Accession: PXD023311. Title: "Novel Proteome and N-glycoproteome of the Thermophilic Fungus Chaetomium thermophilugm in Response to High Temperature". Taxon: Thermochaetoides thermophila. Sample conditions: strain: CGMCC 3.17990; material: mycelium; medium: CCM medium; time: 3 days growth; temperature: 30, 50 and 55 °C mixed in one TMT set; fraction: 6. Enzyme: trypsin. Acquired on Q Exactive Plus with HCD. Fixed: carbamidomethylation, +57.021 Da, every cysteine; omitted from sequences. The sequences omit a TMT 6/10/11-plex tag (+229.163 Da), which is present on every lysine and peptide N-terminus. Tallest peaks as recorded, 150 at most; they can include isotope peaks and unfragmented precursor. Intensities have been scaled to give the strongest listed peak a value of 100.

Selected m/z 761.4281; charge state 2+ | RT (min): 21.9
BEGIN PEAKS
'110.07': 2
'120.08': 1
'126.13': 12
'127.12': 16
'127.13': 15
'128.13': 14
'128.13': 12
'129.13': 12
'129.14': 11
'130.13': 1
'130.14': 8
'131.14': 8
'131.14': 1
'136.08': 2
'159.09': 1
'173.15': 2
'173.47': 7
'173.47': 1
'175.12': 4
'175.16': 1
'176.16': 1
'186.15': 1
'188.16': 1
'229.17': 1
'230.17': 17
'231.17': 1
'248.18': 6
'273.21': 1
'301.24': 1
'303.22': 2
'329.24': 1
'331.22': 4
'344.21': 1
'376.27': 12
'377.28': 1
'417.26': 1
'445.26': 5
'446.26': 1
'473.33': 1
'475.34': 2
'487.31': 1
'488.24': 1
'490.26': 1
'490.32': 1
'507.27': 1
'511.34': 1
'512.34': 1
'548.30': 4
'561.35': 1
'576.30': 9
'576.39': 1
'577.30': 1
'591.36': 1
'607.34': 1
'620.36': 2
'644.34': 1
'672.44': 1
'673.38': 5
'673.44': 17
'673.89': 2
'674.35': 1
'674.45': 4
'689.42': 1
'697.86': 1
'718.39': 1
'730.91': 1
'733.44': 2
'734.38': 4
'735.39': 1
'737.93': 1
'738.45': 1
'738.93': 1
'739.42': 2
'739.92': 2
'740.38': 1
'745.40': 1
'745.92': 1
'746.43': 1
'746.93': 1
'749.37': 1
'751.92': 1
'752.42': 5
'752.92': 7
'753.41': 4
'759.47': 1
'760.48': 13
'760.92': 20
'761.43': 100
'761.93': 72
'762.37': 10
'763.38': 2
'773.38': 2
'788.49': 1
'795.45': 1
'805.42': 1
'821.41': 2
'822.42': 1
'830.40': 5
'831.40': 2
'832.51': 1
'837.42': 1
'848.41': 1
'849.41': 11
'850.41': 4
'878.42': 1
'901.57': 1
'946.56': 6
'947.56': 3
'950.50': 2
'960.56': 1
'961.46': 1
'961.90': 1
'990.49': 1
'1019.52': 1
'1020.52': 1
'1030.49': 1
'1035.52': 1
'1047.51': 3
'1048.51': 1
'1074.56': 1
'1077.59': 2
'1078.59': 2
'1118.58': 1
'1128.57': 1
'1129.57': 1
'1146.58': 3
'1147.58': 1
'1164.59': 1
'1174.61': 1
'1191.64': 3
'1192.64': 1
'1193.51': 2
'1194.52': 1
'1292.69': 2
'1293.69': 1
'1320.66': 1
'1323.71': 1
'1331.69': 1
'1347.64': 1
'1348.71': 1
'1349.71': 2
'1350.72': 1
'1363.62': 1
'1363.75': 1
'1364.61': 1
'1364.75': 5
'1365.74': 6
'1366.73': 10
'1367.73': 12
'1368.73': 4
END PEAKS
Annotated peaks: 376.27 is y1+; 475.34 is y2+; 576.39 is y3+; 673.44 is y4+; 946.56 is y6+; 1077.59 is y7+; 1191.64 is y8+; 331.22 is b1+; 445.26 is b2+; 576.30 is b3+; 849.41 is b5+; 1047.51 is b7+; 1146.58 is b8+; 1174.61 is y8-NH3+; 1128.57 is b8-H2O+; 303.22 is a1+; 417.26 is a2+; 548.30 is a3+; 821.41 is a5+; 1118.58 is a8+; 752.42 is p-H2O++; 752.92 is p-NH3++; 761.43 is p++; 159.09 is Imm-W; 230.17 is whole tag; 126.13 is tag reporter; 127.12 is tag reporter; 127.13 is tag reporter; 128.13 is tag reporter; 128.13 is tag reporter; 129.13 is tag reporter; 129.14 is tag reporter; 130.13 is tag reporter; 130.14 is tag reporter; 131.14 is tag reporter; 131.14 is tag reporter; 231.17 is whole tag M+1; 377.28 is y1+ M+1; 446.26 is b2+ M+1; 577.30 is b3+ M+1; 674.45 is y4+ M+1; 753.41 is p-NH3++ M+1; 761.93 is p++ M+1; 822.42 is a5+ M+1; 850.41 is b5+ M+1; 947.56 is y6+ M+1; 1048.51 is b7+ M+1; 1078.59 is y7+ M+1; 1129.57 is b8-H2O+ M+1; 1147.58 is b8+ M+1; 1192.64 is y8+ M+1
ID: TNMWSPTVK
Conf.: 99%
Could also be: -
Calculated mass: 1520.8427 Da
Precursor mass error: -0.7 ppm
Species: Chaetomium thermophilum